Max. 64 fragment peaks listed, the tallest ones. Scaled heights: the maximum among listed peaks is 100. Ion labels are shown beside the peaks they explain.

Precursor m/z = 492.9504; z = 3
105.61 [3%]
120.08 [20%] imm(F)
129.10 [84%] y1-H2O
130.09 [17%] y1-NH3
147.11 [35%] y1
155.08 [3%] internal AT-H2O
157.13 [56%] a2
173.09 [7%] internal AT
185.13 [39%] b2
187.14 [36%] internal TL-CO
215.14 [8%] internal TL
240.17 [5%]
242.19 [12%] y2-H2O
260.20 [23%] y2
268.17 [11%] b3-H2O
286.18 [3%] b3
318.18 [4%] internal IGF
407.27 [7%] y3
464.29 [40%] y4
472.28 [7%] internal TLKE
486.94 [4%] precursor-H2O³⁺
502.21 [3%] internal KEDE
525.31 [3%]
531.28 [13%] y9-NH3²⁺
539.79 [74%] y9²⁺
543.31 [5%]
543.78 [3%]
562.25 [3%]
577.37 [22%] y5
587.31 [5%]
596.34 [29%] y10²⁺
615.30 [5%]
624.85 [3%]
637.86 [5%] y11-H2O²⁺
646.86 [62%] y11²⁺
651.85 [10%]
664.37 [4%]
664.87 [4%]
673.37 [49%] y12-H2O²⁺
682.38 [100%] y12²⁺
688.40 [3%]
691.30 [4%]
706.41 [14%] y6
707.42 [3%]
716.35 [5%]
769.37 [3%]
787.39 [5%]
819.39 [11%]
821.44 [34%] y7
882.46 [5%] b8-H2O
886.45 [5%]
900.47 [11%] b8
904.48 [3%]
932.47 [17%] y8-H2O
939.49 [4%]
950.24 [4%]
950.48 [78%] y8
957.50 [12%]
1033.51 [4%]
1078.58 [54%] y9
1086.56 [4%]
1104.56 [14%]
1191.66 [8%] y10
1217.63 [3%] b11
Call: IATLKEDEIGFIK
Estimated probability: 99%
Mods: none
Monoisotopic mass: 1475.8235 Da
Precursor mass error: +3.9 ppm
Matched intensity: 88%
From protein: Peptidase M1 membrane alanine aminopeptidase (Celly_1304, F0RH91)
Protein positions: 103-115
Species: Cellulophaga lytica
Stretches of unproven order: none

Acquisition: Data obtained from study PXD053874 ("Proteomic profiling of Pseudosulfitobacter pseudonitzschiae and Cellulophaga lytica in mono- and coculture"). The study's record names Cellulophaga lytica and Pseudosulfitobacter pseudonitzschiae. Sample conditions: material: cells from agar colonies; medium: RMAR agar (1.2% agar). Digestion: trypsin. MS/MS on Orbitrap Exploris 480, fragmentation by HCD.